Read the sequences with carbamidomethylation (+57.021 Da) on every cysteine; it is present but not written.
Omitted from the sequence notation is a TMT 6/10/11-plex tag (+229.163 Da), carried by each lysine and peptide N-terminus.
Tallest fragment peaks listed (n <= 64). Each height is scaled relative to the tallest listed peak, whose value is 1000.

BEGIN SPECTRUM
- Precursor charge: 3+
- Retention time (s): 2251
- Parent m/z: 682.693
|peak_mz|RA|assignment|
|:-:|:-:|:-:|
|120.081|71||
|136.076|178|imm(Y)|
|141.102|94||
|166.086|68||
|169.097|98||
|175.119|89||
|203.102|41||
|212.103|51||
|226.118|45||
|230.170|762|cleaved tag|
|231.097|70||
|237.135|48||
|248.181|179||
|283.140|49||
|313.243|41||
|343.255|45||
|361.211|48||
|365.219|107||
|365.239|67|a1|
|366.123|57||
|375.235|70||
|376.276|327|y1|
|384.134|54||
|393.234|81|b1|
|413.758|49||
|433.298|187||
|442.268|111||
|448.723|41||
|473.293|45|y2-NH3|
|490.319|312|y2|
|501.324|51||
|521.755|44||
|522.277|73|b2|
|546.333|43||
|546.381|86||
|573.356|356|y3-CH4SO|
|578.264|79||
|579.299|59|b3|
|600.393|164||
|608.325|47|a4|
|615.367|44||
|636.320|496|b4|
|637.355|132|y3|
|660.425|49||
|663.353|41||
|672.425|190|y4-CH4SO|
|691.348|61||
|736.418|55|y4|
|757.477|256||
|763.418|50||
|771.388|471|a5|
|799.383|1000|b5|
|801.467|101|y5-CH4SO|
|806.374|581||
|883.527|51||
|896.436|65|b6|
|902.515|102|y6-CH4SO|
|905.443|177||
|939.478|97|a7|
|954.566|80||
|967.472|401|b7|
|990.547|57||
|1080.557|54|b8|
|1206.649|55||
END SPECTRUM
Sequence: YEGGYPALTEVM[Oxidation]NK
Posterior probability: 99%
Monoisotopic mass: 2045.0545 Da
Matched intensity: 60%
Source protein: Glioblastoma amplified sequence (Nipsnap2, Q5RK08)
Residues: 125-138
Protein's organism: Rattus norvegicus
Measured neutral mass: 2045.057 Da
Residues the ladder does not order: T9-E10
Probably co-isolated: MCGIDVHMDPNIGK (3+), giving 433.298 is y2, 546.381 is y3, 578.264 is b3, 660.425 is y4, 691.348 is b4, 757.477 is y5, 806.374 is b5, 905.443 is b6

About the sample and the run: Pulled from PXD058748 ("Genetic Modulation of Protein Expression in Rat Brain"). The sample under study is from Rattus norvegicus. Experimental condition: material: whole brain. Protease for the digest: trypsin. Spectra from Orbitrap Fusion, fragmentation method HCD.